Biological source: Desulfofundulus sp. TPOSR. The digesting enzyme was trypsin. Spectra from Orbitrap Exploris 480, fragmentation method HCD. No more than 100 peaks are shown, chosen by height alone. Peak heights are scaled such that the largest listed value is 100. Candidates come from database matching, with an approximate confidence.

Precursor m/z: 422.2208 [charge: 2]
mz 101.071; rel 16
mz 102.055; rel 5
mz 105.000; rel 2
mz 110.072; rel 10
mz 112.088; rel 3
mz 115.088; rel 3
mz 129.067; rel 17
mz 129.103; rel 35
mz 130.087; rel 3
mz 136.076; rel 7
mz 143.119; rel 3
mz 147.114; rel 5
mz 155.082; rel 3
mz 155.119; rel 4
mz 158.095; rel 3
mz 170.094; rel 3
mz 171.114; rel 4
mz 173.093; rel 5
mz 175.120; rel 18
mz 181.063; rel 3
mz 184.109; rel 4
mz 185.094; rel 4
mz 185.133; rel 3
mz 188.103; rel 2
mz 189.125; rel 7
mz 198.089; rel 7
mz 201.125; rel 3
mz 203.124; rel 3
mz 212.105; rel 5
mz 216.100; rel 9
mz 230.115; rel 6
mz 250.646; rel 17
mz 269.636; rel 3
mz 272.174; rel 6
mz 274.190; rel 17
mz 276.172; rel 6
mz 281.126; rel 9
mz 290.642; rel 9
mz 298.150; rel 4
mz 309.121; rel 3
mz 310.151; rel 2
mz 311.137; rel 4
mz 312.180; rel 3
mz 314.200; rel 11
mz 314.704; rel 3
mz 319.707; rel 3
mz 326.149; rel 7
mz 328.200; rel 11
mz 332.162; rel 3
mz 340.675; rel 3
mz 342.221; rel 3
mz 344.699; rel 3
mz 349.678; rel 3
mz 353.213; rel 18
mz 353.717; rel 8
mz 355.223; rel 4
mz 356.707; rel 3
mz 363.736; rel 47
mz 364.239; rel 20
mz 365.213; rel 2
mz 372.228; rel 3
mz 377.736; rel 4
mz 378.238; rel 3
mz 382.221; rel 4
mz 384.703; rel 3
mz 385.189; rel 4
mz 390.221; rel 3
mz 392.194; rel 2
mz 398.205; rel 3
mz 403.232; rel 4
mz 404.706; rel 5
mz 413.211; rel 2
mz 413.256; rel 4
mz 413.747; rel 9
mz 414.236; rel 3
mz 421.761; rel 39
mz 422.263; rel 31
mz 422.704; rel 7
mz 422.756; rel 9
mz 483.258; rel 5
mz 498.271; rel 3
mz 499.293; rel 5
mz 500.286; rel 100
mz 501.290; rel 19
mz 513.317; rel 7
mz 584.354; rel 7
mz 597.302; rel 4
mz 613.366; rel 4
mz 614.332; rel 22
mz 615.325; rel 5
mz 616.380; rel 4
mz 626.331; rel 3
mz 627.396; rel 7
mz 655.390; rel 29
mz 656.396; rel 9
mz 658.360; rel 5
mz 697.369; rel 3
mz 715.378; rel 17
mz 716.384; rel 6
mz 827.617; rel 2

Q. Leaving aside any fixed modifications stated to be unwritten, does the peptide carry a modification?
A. No.

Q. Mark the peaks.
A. 175.120 -> y1 +R, 274.190 -> y2 +V, 403.232 -> y3 +E, 500.286 -> y4 +P, 250.646 -> y4++, 614.332 -> y5 +N, 715.378 -> y6 +T, 129.067 -> b2 +GA, 230.115 -> b3 +T, 158.095 -> y1-NH3, 483.258 -> y4-NH3, 597.302 -> y5-NH3, 697.369 -> y6-H2O, 349.678 -> y6-NH3++, 384.703 -> y7-H2O++, 212.105 -> b3-H2O, 326.149 -> b4-H2O, 101.071 -> a2, 102.055 -> Imm-E, 112.088 -> Imm-R-NH3, 501.290 -> y4 isotope, 716.384 -> y6 isotope

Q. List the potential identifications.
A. GATNPEVR
Probability correct: 99%

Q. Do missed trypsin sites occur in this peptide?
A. Missed cleavages: none.

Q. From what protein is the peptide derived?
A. N5-carboxyaminoimidazole ribonucleotide mutase (purE, A0A6N7IWD3, Desulfofundulus thermobenzoicus), residues 132 to 139 (shared; other genes: 1).

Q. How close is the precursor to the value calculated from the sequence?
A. Theoretical m/z 422.2196; mass error +2.9 ppm.